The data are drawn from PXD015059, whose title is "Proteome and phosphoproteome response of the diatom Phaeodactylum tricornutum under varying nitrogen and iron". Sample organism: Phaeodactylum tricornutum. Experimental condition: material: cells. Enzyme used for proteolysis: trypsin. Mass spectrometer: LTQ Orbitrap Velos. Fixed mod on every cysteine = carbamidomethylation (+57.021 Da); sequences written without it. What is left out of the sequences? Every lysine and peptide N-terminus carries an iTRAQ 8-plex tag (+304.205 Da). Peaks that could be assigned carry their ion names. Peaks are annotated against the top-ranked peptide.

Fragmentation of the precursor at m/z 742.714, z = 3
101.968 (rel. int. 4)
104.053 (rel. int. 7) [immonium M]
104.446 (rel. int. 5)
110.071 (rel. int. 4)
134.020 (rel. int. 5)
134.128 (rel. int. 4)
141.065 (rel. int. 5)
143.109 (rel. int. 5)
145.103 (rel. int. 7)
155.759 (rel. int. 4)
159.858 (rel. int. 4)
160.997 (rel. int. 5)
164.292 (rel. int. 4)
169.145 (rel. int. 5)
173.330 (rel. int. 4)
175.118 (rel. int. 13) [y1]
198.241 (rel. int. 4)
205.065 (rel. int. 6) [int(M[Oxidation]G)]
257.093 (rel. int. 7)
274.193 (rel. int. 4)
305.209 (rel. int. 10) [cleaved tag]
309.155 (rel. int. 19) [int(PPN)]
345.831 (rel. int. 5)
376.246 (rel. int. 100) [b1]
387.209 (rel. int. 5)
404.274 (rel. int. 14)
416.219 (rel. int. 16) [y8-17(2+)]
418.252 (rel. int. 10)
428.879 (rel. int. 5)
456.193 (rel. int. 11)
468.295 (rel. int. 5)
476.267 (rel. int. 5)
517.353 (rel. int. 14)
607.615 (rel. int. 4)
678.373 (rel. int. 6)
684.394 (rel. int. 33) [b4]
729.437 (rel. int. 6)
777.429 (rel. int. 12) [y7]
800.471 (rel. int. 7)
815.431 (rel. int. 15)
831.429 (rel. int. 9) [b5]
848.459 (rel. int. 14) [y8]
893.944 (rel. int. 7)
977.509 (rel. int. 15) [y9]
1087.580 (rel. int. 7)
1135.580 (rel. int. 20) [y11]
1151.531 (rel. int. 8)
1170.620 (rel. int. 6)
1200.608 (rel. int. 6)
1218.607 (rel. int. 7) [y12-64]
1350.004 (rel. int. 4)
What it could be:
  APPNM[Oxidation]IM[Oxidation]GTEAGTMLTVR (90%)
Calculated monoisotopic mass: 2225.1161 Da; Bond coverage: 8 of 17; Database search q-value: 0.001; Neutral mass: 2225.120 Da